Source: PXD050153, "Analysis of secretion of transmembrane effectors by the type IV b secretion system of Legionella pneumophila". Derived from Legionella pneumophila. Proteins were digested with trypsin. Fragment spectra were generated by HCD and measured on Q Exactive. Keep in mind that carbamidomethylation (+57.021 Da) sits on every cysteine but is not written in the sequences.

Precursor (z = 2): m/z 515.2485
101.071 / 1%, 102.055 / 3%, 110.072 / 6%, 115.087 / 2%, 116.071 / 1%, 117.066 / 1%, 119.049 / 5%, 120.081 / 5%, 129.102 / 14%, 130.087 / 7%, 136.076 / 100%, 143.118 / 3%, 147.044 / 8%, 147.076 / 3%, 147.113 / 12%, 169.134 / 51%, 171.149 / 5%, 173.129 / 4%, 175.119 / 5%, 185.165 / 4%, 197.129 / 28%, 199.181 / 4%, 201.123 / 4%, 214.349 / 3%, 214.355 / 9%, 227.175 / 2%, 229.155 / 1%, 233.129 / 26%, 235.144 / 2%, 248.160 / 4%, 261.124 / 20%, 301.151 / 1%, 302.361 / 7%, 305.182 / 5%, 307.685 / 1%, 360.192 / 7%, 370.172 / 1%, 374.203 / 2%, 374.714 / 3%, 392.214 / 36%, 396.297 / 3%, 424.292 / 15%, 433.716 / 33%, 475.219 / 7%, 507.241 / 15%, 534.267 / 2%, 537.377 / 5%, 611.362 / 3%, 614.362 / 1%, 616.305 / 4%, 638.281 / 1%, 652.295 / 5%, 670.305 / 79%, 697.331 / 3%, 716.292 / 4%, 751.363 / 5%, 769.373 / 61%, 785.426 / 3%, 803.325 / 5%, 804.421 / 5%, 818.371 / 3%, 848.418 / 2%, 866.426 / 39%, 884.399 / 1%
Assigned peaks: 147.113 y1 +K, 248.160 y2 +T, 305.182 y3 +G, 392.214 y4 +S, 507.241 y5 +D, 670.305 y6 +Y, 769.373 y7 +V, 866.426 y8 +P, 433.716 y8++, 261.124 b2 +YP, 360.192 b3 +V, 638.281 b5 +YD, 129.102 y1-H2O, 130.087 y1-NH3, 374.203 y4-H2O, 652.295 y6-H2O, 751.363 y7-H2O, 848.418 y8-H2O, 233.129 a2, 169.134 internal PV-CO, 197.129 internal PV, 475.219 internal PVYD, 136.076 immonium Y
Candidate: YPVYDSGTK (99%)
Modifications: none
Chemical formula: C47H68N10O16
Calculated monoisotopic mass: 1028.4815 Da
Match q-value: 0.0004
Order not shown by the fragments: none